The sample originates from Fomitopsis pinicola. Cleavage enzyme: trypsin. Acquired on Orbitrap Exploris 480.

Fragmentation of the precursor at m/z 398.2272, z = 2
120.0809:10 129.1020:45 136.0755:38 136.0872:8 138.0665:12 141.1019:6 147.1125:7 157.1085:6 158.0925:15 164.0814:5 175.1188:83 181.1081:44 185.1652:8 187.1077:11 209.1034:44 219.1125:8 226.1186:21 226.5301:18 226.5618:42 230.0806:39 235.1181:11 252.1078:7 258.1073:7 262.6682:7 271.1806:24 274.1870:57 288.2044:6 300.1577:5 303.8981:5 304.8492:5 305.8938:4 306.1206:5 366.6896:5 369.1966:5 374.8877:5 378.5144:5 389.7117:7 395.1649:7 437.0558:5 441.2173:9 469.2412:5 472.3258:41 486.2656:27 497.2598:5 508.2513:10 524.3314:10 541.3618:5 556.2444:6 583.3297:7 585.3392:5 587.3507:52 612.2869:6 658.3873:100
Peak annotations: y(6) = 658.3873; y(1) = 175.1188; y(5) = 587.3507; b(2) = 209.1034; a(2) = 181.1081; y(4) = 472.3258; y(1)-NH3 = 158.0925; b(5) = 508.2513; parent-NH3(2+) = 389.7117; int(ADA) = 258.1073; b(4) = 395.1649; y(1)-H2O = 157.1085; y(2) = 288.2044; b(3)-H2O = 306.1206; int(DAL) = 300.1577
ID: HADALLR [almost certain]
Error: -0.0 ppm; Intensity explained: 46%; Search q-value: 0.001; Neutral mass: 794.440 Da; Order taken from the database: none